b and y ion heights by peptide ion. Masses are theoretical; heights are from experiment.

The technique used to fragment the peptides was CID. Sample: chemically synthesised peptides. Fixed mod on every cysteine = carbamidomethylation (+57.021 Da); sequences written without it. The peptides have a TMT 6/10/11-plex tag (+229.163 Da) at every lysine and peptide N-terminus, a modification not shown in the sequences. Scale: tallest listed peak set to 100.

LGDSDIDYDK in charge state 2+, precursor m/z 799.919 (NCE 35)
• mz 343.254, h 11, ion b1
• mz 376.276, h 80, ion y1
• mz 400.276, h 5, ion b2
• mz 491.303, h 6, ion y2
• mz 515.303, h 94, ion b3
• mz 602.335, h 4, ion b4
• mz 654.366, h 100, ion y3
• mz 717.362, h 69, ion b5
• mz 769.393, h 16, ion y4
• mz 830.446, h 9, ion b6
• mz 882.477, h 49, ion y5
• mz 945.473, h 98, ion b7
• mz 997.504, h 5, ion y6
• mz 1084.536, h 77, ion y7
• mz 1108.536, h 7, ion b8
• mz 1199.563, h 4, ion y8
• mz 1223.563, h 75, ion b9
• mz 1256.584, h 21, ion y9

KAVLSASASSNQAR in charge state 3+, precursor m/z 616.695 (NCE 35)
• mz 175.119, h 1, ion y1
• mz 246.156, h 2, ion y2
• mz 294.218, h 16, ion b1 2+
• mz 329.736, h 45, ion b2 2+
• mz 367.183, h 1, ion y7 2+
• mz 374.215, h 4, ion y3
• mz 379.270, h 100, ion b3 2+
• mz 435.812, h 60, ion b4 2+
• mz 446.218, h 2, ion y9 2+
• mz 479.328, h 59, ion b5 2+
• mz 488.258, h 8, ion y4
• mz 514.847, h 44, ion b6 2+
• mz 546.276, h 1, ion y11 2+
• mz 558.363, h 51, ion b7 2+
• mz 575.290, h 20, ion y5
• mz 587.428, h 8, ion b1
• mz 593.882, h 41, ion b8 2+
• mz 595.810, h 6, ion y12 2+
• mz 637.398, h 24, ion b9 2+
• mz 658.465, h 5, ion b2
• mz 662.322, h 41, ion y6
• mz 680.914, h 5, ion b10 2+
• mz 733.359, h 32, ion y7
• mz 737.935, h 18, ion b11 2+
• mz 757.534, h 8, ion b3
• mz 801.964, h 27, ion b12 2+
• mz 820.391, h 52, ion y8
• mz 837.483, h 29, ion b13 2+
• mz 870.618, h 6, ion b4
• mz 891.428, h 25, ion y9
• mz 957.650, h 2, ion b5
• mz 978.460, h 48, ion y10
• mz 1028.687, h 2, ion b6
• mz 1091.544, h 30, ion y11
• mz 1115.719, h 1, ion b7
• mz 1190.612, h 5, ion y12
• mz 1261.650, h 4, ion y13

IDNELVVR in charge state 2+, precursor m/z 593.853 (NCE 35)
• mz 175.119, h 12, ion y1
• mz 274.187, h 3, ion y2
• mz 343.254, h 14, ion b1
• mz 373.256, h 4, ion y3
• mz 458.281, h 89, ion b2
• mz 486.340, h 58, ion y4
• mz 572.324, h 13, ion b3
• mz 615.382, h 5, ion y5
• mz 701.367, h 73, ion b4
• mz 729.425, h 100, ion y6
• mz 814.451, h 57, ion b5
• mz 844.452, h 36, ion y7
• mz 913.519, h 72, ion b6
• mz 1012.588, h 50, ion b7

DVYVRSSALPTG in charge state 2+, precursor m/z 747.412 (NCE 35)
• mz 274.140, h 28, ion y3
• mz 345.197, h 35, ion b1
• mz 387.224, h 3, ion y4
• mz 444.266, h 14, ion b2
• mz 458.261, h 3, ion y5
• mz 475.269, h 28, ion b6 2+
• mz 518.785, h 8, ion b7 2+
• mz 525.783, h 4, ion y10 2+
• mz 545.293, h 4, ion y6
• mz 554.303, h 49, ion b8 2+
• mz 575.317, h 1, ion y11 2+
• mz 607.329, h 30, ion b3
• mz 610.845, h 100, ion b9 2+
• mz 632.325, h 1, ion y7
• mz 659.372, h 40, ion b10 2+
• mz 706.397, h 22, ion b4
• mz 709.896, h 36, ion b11 2+
• mz 788.426, h 10, ion y8
• mz 862.498, h 5, ion b5
• mz 887.495, h 15, ion y9
• mz 949.530, h 5, ion b6
• mz 1036.562, h 4, ion b7
• mz 1050.558, h 31, ion y10
• mz 1107.600, h 18, ion b8
• mz 1149.626, h 38, ion y11
• mz 1220.684, h 73, ion b9